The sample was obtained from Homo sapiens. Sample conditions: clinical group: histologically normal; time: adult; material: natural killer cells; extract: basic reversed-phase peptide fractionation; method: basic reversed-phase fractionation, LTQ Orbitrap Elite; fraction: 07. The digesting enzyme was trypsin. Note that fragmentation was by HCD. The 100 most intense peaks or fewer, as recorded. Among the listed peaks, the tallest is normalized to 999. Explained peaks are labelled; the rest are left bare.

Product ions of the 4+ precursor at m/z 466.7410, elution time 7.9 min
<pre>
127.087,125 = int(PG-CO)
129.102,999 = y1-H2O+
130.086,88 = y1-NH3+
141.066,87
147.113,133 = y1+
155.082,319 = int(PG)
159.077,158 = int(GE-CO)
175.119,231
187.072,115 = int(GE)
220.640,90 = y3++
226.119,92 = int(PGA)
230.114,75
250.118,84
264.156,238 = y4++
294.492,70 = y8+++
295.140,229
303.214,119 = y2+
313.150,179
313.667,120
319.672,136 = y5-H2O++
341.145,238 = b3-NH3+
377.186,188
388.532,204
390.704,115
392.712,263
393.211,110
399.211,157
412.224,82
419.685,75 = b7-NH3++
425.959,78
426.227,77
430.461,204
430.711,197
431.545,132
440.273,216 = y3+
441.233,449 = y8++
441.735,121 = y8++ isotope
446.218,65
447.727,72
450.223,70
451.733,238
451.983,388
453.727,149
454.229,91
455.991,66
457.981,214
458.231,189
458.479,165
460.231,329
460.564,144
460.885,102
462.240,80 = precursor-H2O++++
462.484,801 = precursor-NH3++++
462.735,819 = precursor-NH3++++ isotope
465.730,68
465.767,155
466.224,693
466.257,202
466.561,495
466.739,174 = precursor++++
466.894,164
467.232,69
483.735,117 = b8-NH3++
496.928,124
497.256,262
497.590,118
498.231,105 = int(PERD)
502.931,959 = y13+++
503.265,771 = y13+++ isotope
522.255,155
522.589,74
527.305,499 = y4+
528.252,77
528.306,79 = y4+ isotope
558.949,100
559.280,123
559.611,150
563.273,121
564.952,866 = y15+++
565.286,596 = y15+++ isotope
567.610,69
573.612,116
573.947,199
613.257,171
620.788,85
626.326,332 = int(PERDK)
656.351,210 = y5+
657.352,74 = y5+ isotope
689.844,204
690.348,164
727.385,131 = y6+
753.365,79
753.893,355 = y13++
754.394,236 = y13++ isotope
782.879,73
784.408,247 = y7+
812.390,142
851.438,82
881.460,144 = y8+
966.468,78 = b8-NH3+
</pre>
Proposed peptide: (+43.01)-KGEPERDKPGAESHRK 0.99
Calculated monoisotopic mass: 1862.9347 Da | Bonds covered: 10 of 15 | Source protein: Nck-associated protein 1-like (NCKAP1L, P55160) | Precursor neutral mass: 1862.935 Da | Order not fixed by the main ion series: G2-E3, P4-K8